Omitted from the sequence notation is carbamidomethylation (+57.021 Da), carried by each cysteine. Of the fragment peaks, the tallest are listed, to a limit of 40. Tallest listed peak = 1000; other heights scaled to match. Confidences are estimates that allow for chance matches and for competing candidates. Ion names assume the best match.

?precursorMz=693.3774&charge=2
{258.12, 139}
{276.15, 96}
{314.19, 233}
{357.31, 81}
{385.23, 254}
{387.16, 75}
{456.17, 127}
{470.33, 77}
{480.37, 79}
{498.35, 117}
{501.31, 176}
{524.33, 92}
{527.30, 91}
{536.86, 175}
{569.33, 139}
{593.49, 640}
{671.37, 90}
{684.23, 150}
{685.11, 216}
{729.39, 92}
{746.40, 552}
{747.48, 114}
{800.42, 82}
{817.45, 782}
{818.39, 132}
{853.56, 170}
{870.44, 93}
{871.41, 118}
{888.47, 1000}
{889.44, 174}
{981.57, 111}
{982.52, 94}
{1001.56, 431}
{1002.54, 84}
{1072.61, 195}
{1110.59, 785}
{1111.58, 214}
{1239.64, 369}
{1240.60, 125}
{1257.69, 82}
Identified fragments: 276.15 (y2 +EK); 746.40 (y6); 817.45 (y7 +A); 888.47 (y8 +A); 1001.56 (y9 +L); 501.31 (y9²⁺); 1072.61 (y10 +A); 536.86 (y10²⁺); 593.49 (y11²⁺ +L); 314.19 (b3 +AEL); 385.23 (b4 +A); 498.35 (b5 +L); 569.33 (b6 +A); 853.56 (b9 +AGR); 981.57 (b10 +Q); 1110.59 (b11 +E); 1239.64 (b12 +E); 258.12 (y2-H2O); 387.16 (y3-H2O); 671.37 (y5-H2O); 729.39 (y6-NH3); 800.42 (y7-NH3); 870.44 (y8-H2O); 871.41 (y8-NH3); 480.37 (b5-H2O); 357.31 (a4); 470.33 (a5); 684.23 (parent-H2O²⁺); 747.48 (y6 M+1); 818.39 (y7 M+1); 889.44 (y8 M+1); 1002.54 (y9 M+1); 1111.58 (b11 M+1); 1240.60 (b12 M+1)
Interpretation: AELALAAGRQEEK, firm
Mods: none | Theoretical neutral mass: 1384.7310 Da | Explained intensity: 92% | Bond coverage: 10 of 12 | Observed mass: 1384.740 Da | Residues the ladder does not order: A1-E2, G8-R9

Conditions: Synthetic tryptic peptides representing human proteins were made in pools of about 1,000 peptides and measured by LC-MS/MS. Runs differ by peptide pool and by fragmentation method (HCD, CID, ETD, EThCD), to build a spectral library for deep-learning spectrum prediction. Recorded for this sample: run type: standard; material: synthetic tryptic peptide pool. Acquired on Orbitrap Fusion ETD with CID. Expect fragment mass errors of up to 0.5 m/z. The sample consists of synthetic peptides.